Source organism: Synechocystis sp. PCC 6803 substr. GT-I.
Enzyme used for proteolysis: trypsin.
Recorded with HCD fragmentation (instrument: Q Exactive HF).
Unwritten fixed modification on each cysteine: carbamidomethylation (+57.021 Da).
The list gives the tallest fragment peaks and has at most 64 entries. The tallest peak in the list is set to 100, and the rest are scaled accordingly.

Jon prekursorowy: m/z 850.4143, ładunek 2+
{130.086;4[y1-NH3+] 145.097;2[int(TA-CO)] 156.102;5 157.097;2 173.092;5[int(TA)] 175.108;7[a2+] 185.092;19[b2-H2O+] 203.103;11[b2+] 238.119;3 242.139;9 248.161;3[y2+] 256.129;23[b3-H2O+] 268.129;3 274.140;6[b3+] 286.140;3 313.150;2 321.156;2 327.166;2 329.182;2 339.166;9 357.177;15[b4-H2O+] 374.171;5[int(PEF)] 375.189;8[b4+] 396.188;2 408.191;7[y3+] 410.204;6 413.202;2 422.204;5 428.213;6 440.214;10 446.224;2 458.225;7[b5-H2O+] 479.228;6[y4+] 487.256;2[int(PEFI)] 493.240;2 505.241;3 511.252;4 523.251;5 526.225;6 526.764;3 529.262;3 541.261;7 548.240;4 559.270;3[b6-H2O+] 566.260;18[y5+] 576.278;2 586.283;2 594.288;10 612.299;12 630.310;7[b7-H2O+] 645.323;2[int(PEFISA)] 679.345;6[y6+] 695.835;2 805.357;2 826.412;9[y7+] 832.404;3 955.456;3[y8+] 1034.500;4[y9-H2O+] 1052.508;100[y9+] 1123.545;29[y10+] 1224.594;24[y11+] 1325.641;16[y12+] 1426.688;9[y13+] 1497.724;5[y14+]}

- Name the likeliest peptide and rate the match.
  TTATTTAPEFISACTK, 99%

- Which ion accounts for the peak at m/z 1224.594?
  m/z 1224.594: y11+, the last 11 residues (TAPEFISACTK), charge 1+.

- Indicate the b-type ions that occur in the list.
  b2, b3 and b4.

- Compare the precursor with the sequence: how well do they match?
  Theoretical m/z 850.4140; mass error +0.3 ppm.

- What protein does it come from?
  Threonine synthase (thrC, P73711), residues 2 to 17.